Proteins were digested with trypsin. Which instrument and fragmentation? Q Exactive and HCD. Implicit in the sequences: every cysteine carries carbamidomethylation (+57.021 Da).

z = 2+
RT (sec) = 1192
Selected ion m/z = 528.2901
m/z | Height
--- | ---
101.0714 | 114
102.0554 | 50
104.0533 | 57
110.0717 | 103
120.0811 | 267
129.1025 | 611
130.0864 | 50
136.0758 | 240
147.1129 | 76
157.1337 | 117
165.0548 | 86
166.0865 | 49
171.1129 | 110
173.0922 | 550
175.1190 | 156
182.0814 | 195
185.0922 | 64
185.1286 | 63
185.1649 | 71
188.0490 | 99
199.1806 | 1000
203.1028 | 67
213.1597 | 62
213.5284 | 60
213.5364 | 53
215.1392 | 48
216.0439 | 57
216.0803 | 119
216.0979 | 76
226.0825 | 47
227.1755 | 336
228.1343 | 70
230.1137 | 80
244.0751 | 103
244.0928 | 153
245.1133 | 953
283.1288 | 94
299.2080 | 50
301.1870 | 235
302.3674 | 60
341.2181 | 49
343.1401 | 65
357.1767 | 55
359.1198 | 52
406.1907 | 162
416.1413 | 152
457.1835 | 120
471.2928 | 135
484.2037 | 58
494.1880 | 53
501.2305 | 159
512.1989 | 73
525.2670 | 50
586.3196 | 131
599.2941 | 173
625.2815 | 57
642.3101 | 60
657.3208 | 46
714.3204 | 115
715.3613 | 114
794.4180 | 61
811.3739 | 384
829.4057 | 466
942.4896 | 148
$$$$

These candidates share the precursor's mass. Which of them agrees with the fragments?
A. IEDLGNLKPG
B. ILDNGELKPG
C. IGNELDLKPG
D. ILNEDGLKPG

D fits best. b and y ions matched: 4 for A, 6 for B, 5 for C and 10 for D.

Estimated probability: 99%
Assigned peaks: [(173.09, "y2"), (301.19, "y3"), (471.29, "y5"), (586.32, "y6"), (715.36, "y7"), (829.41, "y8"), (942.49, "y9"), (227.18, "b2"), (341.22, "b3"), (642.31, "b6"), (625.28, "b6-NH3"), (199.18, "a2"), (299.21, "GLK internal"), (357.18, "LNE internal"), (359.12, "NED internal"), (416.14, "NEDG internal"), (102.06, "imm(E)")]